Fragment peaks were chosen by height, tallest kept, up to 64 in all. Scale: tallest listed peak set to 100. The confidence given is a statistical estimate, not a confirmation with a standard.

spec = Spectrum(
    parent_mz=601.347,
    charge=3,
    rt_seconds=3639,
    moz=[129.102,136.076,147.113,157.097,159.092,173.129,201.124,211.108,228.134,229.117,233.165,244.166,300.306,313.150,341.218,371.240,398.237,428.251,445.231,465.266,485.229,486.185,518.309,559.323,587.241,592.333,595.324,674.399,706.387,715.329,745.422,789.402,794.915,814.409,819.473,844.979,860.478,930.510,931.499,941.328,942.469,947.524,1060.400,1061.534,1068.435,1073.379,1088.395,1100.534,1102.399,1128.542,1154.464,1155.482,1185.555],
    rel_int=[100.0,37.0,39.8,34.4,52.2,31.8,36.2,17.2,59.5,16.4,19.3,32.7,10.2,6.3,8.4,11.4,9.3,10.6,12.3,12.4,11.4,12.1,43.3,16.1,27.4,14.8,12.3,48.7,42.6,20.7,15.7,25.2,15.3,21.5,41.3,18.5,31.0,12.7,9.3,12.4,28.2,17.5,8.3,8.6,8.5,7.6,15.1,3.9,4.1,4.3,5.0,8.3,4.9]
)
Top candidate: LSLVSLKEVEDNLKSK
Match probability: 90%
Mods: none
Elemental formula: C79H140N20O27
Calculated monoisotopic mass: 1801.0197 Da
Share of listed intensity explained: 26%
Bond coverage: 5 of 15
Identified fragments: 129.10 [y1-H2O], 147.11 [y1], 173.13 [a2], 201.12 [b2], 371.24 [b7(2+)], 595.32 [y10(2+)], 819.47 [b15-H2O(2+)], 844.98 [y15(2+)], 1061.53 [y9]

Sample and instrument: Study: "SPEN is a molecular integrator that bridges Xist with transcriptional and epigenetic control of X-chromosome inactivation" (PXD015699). The sample was obtained from Mus musculus. The sample: material: nuclear extract; extract: GFP-trap immunoprecipitate. The peptides come from proteins digested with trypsin. How were the spectra acquired? On Q Exactive HF-X, using HCD.